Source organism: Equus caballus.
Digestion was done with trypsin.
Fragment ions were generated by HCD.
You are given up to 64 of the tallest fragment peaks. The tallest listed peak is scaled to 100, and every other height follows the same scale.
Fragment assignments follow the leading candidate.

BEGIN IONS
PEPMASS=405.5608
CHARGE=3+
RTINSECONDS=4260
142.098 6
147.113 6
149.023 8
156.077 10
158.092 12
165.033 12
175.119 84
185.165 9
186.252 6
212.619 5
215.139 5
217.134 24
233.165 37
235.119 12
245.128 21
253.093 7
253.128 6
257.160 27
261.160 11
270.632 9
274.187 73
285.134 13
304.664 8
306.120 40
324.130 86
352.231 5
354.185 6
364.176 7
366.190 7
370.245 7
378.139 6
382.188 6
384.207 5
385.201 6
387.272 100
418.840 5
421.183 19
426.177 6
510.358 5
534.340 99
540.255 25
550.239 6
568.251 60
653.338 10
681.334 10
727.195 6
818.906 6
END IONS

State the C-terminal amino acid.
That is arginine (R).

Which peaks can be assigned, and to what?
158.09: y1-NH3; 175.12: y1; 217.13: internal PF-CO; 233.17: internal FL-CO; 235.12: internal HP; 245.13: internal PF; 253.09: internal N[Deamidated]H; 261.16: internal FL; 306.12: b3-H2O; 324.13: b3; 370.25: y3-NH3; 382.19: internal HPF; 387.27: y3; 421.18: b4; 534.34: y4; 540.26: a5; 550.24: b5-H2O; 568.25: b5; 653.34: a6; 681.33: b6

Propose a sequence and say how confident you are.
AN[Deamidated]HPFLFVIR
Est. probability: 0.90
Lower-ranked matches: AN[Deamidated]HPFLFIVR, probability 0.05

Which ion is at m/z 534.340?
m/z 534.340 is identified as y4, representing the last 4 residues (FVIR), charge 1+.

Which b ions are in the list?
b3, b4, b5 and b6.